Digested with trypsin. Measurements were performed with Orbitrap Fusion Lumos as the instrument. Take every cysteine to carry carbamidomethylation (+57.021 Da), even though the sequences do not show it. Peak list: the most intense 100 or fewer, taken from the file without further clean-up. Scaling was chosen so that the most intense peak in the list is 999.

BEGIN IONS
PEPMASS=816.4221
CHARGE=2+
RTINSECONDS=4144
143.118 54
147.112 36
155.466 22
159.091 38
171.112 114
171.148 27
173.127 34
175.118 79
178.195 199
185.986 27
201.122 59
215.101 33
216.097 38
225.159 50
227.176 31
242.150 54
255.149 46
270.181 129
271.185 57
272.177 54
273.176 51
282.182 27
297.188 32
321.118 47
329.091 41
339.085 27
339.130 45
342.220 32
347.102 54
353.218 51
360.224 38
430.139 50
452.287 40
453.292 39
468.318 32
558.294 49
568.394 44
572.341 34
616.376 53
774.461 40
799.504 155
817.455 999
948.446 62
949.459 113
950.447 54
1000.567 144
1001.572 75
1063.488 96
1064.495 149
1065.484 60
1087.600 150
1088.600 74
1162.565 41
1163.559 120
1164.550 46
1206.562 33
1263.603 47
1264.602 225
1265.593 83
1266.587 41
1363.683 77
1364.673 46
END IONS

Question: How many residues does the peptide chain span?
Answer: Number of residues: 16.

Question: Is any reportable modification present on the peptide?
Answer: None.

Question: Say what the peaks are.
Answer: 175.118 (y1 +R) | 616.376 (y6) | 948.446 (y9 +GCD) | 1063.488 (y10 +D) | 1162.565 (y11 +V) | 1263.603 (y12 +T) | 171.112 (b2 +VA) | 270.181 (b3 +V) | 342.220 (y3-NH3) | 452.287 (b5-H2O) | 143.118 (a2) | 271.185 (b3 isotope)

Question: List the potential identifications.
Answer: VAVVTVDGCDTGVALR
Match confidence: high
Likely co-fragmented peptide: EGCTVSPETISLNVK (2+, m/z 817.41): 147.112 (y1) | 347.102 (b3) | 360.224 (y3) | 1000.567 (y9) | 1087.600 (y10)